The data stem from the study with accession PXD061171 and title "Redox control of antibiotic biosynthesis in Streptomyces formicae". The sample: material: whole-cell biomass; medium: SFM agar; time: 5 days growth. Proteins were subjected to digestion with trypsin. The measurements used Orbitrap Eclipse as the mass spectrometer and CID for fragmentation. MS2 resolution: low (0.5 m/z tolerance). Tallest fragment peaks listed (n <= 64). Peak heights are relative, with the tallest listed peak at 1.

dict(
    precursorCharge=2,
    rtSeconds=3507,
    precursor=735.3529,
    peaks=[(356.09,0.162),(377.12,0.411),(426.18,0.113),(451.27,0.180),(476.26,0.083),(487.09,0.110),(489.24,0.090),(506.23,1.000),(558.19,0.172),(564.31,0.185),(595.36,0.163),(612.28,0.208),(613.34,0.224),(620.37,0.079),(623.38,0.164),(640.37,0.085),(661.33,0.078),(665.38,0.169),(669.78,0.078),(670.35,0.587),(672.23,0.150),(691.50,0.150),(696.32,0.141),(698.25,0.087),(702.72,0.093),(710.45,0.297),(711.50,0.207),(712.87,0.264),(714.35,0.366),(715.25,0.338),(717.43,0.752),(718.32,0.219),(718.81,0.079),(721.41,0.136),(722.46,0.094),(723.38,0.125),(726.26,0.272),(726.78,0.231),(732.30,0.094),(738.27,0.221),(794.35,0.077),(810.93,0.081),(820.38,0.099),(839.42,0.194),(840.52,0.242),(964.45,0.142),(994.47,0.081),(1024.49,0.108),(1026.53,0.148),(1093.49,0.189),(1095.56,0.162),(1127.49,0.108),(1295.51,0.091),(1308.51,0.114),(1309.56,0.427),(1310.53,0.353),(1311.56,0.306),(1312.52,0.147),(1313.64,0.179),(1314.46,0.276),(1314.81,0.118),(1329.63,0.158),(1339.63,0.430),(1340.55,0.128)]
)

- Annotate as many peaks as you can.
  - 377.12: y3 +MAR
- 506.23: y4 +E
- 732.30: y6 +PE
- 994.47: y8 +FD
- 476.26: b2 +[TMTpro]-GN
- 623.38: b3 +F
- 738.27: b4 +D
- 964.45: b6 +PE
- 1093.49: b7 +E
- 1295.51: b9 +MA
- 721.41: b4-NH3
- 595.36: a3
- 710.45: a4
- 726.26: precursor-H2O++

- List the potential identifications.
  {"[TMTpro]-GNFDPEEMAR": "99%"}

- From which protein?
  Abortive infection protein (KY5_4181c, A0A291QBW2), residues 193 to 202.

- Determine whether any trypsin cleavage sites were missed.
  Missed cleavages: none.